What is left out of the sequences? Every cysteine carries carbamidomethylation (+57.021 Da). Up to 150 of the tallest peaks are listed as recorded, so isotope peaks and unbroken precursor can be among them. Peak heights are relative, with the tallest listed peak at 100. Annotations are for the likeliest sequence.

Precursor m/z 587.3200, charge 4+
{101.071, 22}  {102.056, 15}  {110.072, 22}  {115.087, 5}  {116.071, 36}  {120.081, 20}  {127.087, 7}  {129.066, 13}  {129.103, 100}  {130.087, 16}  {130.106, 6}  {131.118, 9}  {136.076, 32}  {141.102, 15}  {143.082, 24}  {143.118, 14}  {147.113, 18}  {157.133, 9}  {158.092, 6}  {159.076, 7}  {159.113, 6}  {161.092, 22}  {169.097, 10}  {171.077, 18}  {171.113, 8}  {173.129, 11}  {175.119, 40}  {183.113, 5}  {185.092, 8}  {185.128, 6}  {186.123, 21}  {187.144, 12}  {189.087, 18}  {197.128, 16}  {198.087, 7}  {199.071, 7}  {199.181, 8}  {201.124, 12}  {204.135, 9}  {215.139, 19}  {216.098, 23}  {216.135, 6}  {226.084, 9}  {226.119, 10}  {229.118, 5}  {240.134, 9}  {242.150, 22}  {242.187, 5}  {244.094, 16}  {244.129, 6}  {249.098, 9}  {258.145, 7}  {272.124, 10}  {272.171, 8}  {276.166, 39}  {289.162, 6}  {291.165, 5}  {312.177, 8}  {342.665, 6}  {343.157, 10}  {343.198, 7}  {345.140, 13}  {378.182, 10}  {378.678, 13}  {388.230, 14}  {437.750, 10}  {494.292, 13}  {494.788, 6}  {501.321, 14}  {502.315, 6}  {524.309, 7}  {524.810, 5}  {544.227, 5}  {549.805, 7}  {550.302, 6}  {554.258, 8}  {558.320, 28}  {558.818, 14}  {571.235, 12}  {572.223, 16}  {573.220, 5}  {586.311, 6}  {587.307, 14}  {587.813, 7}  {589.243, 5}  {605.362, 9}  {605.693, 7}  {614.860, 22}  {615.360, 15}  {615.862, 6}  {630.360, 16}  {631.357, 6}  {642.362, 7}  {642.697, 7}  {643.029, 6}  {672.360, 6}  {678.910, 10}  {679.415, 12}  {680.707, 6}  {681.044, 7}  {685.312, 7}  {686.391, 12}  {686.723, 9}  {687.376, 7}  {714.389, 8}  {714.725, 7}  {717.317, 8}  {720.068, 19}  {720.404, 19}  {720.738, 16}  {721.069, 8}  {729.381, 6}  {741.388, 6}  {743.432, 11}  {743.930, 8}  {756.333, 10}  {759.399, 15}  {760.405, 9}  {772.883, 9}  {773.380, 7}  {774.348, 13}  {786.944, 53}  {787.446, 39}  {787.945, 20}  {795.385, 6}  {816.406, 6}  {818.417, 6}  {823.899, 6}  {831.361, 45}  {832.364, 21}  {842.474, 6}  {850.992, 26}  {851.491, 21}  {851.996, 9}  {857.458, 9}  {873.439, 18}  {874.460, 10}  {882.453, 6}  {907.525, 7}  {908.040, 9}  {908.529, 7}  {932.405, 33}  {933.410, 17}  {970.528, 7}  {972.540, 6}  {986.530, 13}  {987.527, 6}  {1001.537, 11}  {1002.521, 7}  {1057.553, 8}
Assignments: y1 = 175.119; y7 2+ = 437.750; y8 2+ = 494.292; y9 2+ = 558.320; y10 2+ = 614.860; y11 2+ = 678.910; y12 2+ = 743.432; y13 2+ = 786.944; y14 2+ = 850.992; y15 2+ = 907.525; y15 3+ = 605.362; y17 3+ = 686.391; y18 3+ = 720.068; b2 = 189.087; y1-NH3 = 158.092; y7-NH3 = 857.458; y8-NH3 = 970.528; y9-NH3 2+ = 549.805; y14-NH3 2+ = 842.474; b2-H2O = 171.077; b3-H2O = 272.124; a2 = 161.092; internal-TNE = 345.140; Q immonium = 101.071; E immonium = 102.056; y9-NH3 2+ 13C = 550.302; y9 2+ 13C = 558.818; y15 3+ 13C = 605.693; y10 2+ 13C = 615.360; y10 2+ 13C2 = 615.862; y11 2+ 13C = 679.415; y17 3+ 13C = 686.723; y18 3+ 13C = 720.404; y18 3+ 13C2 = 720.738; y18 3+ 13C3 = 721.069; y12 2+ 13C = 743.930; y13 2+ 13C = 787.446; y13 2+ 13C2 = 787.945; y14 2+ 13C = 851.491; y14 2+ 13C2 = 851.996
Best hit: STTNELKSEKLQISTNLQRR
P(correct): 0.90
Elemental formula: C97H172N32O35 | Error: -6.6 ppm | Matched intensity: 32% | From protein: DNA repair protein RAD50 (RAD50, Q92878) | Position in protein: 865-884 | Taxon: Homo sapiens | Precursor neutral mass: 2345.251 Da

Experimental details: The analysed material came from Homo sapiens. Sample conditions: material: peripheral blood mononuclear cells; treatment: untreated control; extract: nuclear proteins; method: Q Exactive LC-MS/MS. Protease for the digest: trypsin. Dissociation method: HCD.